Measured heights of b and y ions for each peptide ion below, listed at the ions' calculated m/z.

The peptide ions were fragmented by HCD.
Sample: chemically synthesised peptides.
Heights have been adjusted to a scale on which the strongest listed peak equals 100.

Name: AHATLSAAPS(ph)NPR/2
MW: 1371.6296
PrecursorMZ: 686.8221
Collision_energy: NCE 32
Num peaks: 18
175.119 7 y1+
209.103 100 b2+
272.172 12 y2+
280.140 49 b3+
381.188 18 b4+
386.215 6 y3+
494.272 10 b5+
581.304 7 b6+
650.266 3 y5+
651.304 4 y12++
652.341 7 b7+
721.303 3 y6+
723.378 11 b8+
792.340 4 y7+
879.372 12 y8+
992.456 6 y9+
1093.504 8 y10+
1164.541 9 y11+

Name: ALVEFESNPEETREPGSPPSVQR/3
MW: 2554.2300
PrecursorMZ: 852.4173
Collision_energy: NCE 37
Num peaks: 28
175.119 26 y1+
185.128 100 b2+
284.197 26 b3+
293.669 1 y5++
303.178 5 y2+
342.195 9 y6++
402.246 3 y3+
413.239 9 b4+
489.278 3 y4+
560.308 1 b5+
586.331 8 y5+
605.320 4 y11++
655.844 31 y12++
683.383 28 y6+
720.365 13 y13++
770.416 3 y7+
776.383 1 b7+
784.887 3 y14++
827.437 3 y8+
833.413 58 y15++
890.425 14 b8+
924.490 33 y9+
933.951 43 y17++
998.472 27 y18++
1053.532 7 y10+
1072.006 39 y19++
1136.527 27 y20++
1186.062 11 y21++

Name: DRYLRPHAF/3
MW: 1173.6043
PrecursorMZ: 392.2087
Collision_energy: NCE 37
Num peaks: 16
166.086 100 y1+
236.121 2 y4++
237.123 12 y2+
272.135 25 b2+
352.696 37 b5++
374.182 4 y3+
401.222 31 b6++
435.199 20 b3+
469.751 62 b7++
471.235 2 y4+
505.270 2 b8++
548.283 20 b4+
627.336 2 y5+
704.384 5 b5+
740.420 2 y6+
801.437 19 b6+

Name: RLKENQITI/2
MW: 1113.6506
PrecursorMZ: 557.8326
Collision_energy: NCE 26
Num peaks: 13
132.102 6 y1+
233.150 64 y2+
270.192 7 b2+
346.234 5 y3+
385.219 15 b6++
398.287 5 b3+
441.761 100 b7++
492.285 83 b8++
527.330 8 b4+
641.373 8 b5+
769.432 24 b6+
882.516 71 b7+
983.563 6 b8+

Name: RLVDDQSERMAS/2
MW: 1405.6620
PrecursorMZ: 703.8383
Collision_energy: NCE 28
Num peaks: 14
177.087 4 y2+
369.261 6 b3+
464.229 20 y4+
484.288 98 b4+
550.278 37 b9++
599.315 100 b5+
615.798 14 b10++
651.317 43 b11++
727.373 8 b6+
808.362 80 y7+
923.389 84 y8+
943.448 14 b8+
1137.484 6 y10+
1250.568 12 y11+

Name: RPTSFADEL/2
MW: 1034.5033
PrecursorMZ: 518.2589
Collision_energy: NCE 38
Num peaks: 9
132.102 29 y1+
254.161 5 b2+
330.677 1 b6++
355.209 2 b3+
442.241 11 b4+
589.309 28 b5+
660.346 19 b6+
775.373 100 b7+
904.416 18 b8+

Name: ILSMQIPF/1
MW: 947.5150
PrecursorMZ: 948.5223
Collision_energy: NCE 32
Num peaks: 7
227.175 32 b2+
263.139 55 y2+
314.207 40 b3+
376.223 12 y3+
445.248 15 b4+
573.307 100 b5+
686.391 26 b6+